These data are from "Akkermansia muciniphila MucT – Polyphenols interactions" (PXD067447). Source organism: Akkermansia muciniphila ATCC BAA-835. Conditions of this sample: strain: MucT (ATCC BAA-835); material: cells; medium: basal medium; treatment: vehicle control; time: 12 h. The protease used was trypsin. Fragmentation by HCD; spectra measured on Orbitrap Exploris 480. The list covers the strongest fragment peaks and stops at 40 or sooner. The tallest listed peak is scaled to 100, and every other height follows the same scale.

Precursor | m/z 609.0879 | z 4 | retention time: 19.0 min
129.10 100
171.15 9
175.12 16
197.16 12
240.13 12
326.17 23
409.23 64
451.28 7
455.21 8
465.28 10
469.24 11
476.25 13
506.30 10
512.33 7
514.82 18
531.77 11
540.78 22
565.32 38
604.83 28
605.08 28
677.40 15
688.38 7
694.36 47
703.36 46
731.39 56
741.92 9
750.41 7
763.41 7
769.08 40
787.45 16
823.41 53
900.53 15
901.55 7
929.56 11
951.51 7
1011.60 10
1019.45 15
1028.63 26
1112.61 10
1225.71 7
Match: KIASRPYIVPLDEKEEGVPHR, probability 99%
Mass error: +2.0 ppm
Matched intensity: 72%
Protein: NUDIX hydrolase (Amuc_0278, B2UMR4)
Position in protein: 201-221
Neutral mass: 2432.322 Da
Stretches of unproven order: A3-I8, P10-D12, G17-V18, P19-H20
Peaks accounted for: y1 at 175.12 | y3 at 409.23 | y5 at 565.32 | y6 at 694.36 | y7 at 823.41 | y8 at 951.51 | y8 2+ at 476.25 | y9 2+ at 540.78 | y12 2+ at 703.36 | y12 3+ at 469.24 | y19 3+ at 731.39 | y20 3+ at 769.08 | b8 at 929.56 | b8 2+ at 465.28 | b9 at 1028.63 | b9 2+ at 514.82 | b12 2+ at 677.40 | b13 2+ at 741.92 | y9-H2O 2+ at 531.77 | b9-NH3 at 1011.60 | b9-NH3 2+ at 506.30 | parent-NH3 4+ at 604.83 | internal-PLD at 326.17 | internal-PLDE at 455.21 | parent-NH3 4+ M+1 at 605.08